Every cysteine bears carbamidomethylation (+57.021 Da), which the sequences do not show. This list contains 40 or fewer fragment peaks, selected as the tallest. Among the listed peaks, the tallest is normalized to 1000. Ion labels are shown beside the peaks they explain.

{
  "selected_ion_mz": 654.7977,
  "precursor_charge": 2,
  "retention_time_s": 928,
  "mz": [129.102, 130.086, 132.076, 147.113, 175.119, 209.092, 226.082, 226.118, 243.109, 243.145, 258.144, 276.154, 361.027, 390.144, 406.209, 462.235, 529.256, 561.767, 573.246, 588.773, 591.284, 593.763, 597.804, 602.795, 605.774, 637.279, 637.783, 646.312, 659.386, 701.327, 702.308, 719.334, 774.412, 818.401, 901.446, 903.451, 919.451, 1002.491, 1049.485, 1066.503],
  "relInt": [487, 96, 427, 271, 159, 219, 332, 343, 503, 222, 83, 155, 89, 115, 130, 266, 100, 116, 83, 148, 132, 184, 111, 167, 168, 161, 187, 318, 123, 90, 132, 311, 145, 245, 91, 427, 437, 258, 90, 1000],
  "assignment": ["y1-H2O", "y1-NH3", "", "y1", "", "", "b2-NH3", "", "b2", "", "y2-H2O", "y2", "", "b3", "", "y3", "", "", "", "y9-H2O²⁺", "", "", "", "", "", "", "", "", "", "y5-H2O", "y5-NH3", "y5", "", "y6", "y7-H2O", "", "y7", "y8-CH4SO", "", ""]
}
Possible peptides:
1. NQM[Oxidation]TVQEWEK (99%)
Mods: oxidation on M3 | Calculated mass: 1307.5816 Da | Precursor mass error: -0.6 ppm | Intensity explained: 44% | Residues whose order the peaks leave open: N1-Q2, Q6-E7

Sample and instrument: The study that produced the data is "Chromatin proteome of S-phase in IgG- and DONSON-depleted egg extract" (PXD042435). Sampled organism(s): Xenopus laevis. For digestion, trypsin was used. MS used: Orbitrap Fusion Lumos.